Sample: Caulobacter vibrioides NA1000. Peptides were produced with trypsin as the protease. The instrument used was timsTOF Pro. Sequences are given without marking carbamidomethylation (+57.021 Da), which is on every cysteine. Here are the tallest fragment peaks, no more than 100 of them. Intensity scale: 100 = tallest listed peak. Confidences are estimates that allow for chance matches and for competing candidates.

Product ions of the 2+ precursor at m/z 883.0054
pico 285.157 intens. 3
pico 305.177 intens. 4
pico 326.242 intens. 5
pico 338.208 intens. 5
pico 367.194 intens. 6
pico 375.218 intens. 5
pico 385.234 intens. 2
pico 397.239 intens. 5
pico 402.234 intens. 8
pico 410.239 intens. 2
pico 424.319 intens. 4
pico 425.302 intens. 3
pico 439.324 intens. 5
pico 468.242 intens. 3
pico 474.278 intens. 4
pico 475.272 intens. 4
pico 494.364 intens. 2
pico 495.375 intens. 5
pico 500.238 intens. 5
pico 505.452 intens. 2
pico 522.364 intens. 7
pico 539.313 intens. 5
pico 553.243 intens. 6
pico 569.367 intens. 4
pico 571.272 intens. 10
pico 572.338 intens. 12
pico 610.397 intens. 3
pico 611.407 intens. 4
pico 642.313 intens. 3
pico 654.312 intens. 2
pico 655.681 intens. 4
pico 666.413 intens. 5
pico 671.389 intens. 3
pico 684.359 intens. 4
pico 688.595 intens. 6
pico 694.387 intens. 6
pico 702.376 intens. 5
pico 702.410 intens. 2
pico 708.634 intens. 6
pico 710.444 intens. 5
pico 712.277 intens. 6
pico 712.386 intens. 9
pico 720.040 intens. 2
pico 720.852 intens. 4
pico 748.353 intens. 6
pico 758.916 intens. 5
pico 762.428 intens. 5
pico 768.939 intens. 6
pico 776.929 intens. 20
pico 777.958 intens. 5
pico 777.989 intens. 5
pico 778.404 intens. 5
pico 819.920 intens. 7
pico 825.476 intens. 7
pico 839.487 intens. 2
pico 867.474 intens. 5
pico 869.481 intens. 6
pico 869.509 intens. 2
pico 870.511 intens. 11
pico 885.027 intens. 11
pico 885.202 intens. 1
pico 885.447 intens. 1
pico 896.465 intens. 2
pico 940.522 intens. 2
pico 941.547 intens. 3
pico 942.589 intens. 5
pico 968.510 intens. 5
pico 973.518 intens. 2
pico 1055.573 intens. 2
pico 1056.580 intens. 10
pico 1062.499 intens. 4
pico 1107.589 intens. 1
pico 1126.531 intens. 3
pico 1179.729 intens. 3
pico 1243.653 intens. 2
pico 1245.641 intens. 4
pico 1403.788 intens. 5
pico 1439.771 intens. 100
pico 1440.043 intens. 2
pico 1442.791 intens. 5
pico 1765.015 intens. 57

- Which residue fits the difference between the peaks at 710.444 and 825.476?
  Observed 115.032, residue mass 115.027, matched to aspartate (D).

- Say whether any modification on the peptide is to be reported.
  No reportable modification.

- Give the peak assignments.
  b3 (326.24), y4 (402.23), PVSTD internal (500.24), b5 (522.36), PVSTDA internal (571.27), y6 (572.34), b7 (710.44), y16++ (776.93), b8 (825.48), y9 (869.51), y11 (1055.57), y13 (1243.65), y15 (1439.77), p (1765.02)

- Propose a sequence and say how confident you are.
  IVLPVSTDAPTVVAPSAK (0.99)

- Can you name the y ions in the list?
  y4, y6, y9, y11, y13, y15 and y16.

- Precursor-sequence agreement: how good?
  m/z calculated: 883.0089. Resulting error: -4.0 ppm.